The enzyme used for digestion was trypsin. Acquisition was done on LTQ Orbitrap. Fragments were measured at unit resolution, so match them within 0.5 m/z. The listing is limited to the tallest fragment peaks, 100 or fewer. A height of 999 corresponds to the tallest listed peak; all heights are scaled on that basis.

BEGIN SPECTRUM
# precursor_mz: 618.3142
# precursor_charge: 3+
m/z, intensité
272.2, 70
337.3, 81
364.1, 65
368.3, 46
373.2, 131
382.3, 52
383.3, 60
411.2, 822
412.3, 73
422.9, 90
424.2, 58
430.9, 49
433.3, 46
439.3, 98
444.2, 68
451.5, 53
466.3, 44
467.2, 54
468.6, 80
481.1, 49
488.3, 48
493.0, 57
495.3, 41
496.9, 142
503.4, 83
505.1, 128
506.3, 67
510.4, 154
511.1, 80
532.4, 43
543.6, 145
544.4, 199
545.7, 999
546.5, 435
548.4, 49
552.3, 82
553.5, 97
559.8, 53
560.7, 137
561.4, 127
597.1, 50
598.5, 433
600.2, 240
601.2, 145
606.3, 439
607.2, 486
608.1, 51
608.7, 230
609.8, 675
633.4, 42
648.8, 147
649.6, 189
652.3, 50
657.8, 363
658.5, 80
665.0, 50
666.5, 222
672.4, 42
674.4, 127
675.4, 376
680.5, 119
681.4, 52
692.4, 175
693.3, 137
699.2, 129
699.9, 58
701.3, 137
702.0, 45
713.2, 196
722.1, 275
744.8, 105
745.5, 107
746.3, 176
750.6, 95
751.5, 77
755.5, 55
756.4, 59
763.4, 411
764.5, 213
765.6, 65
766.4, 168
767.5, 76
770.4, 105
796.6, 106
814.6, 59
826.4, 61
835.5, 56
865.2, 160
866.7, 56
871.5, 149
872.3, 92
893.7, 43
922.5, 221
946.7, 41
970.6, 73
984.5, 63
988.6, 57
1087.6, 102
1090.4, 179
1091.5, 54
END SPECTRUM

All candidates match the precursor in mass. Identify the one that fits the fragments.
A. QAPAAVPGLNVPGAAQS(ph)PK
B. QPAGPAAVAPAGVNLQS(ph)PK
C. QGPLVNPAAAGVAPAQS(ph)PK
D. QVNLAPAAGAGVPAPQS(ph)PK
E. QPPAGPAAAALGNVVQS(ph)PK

Candidate B. Matched b and y fragment ions: 8 for A, 19 for B, 5 for C, 7 for D and 8 for E.

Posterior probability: 99%
Labelled peaks: y3 = 411.2 | y5 = 652.3 | y6 = 766.4 | y8 = 922.5 | y10++ = 545.7 | y13++ = 666.5 | y15++ = 750.6 | b8 = 692.4 | b9 = 763.4 | b9++ = 382.3 | b10++ = 430.9 | b11++ = 466.3 | b12 = 988.6 | b13 = 1087.6 | b13++ = 544.4 | b15++ = 657.8 | b16++ = 722.1 | y11-H3PO4++ = 532.4 | b8-NH3 = 675.4 | b9-H2O++ = 373.2 | b15-H2O++ = 648.8 | b17-H3PO4++ = 756.4 | b17-H2O++ = 796.6 | y3 13C = 412.3 | b9 13C = 764.5